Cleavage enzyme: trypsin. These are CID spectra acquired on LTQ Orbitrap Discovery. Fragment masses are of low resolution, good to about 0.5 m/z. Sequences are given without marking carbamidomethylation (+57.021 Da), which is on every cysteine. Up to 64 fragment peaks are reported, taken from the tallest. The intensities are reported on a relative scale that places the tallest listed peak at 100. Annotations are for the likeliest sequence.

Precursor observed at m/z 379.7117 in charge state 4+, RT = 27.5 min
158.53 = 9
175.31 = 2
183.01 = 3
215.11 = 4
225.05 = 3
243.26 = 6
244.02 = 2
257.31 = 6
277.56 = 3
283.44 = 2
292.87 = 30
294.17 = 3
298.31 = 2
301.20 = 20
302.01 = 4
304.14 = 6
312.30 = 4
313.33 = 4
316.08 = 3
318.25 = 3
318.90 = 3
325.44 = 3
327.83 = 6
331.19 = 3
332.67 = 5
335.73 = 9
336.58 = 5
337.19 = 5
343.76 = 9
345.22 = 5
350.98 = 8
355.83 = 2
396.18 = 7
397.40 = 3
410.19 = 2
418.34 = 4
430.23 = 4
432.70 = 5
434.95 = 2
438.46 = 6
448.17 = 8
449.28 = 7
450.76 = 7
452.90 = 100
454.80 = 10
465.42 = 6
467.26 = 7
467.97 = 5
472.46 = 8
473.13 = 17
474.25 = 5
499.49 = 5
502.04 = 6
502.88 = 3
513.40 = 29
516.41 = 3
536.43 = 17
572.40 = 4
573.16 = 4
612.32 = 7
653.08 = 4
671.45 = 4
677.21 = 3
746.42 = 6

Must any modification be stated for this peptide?
None to report.

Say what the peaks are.
175.31 y1+ +R
312.30 y2+ +H
536.43 y4+ +SH
746.42 y6+ +PL
452.90 y8++ +SA
473.13 y13+++
215.11 b2+ +VD
513.40 b5+ +RAA
612.32 b6+ +V

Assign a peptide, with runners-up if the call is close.
1. VDRAAVSAPLSHHR (confidence 0.99)

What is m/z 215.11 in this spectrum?
m/z 215.11 is labelled b2+, which refers to the first 2 residues (VD), charge 1+.

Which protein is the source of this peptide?
Histidine-rich calcium-binding protein (Hrc, Q9WVE4), residues 585 to 598.

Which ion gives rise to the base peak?
mz=452.90; ion=y8++; description=the last 8 residues (SAPLSHHR), charge 2+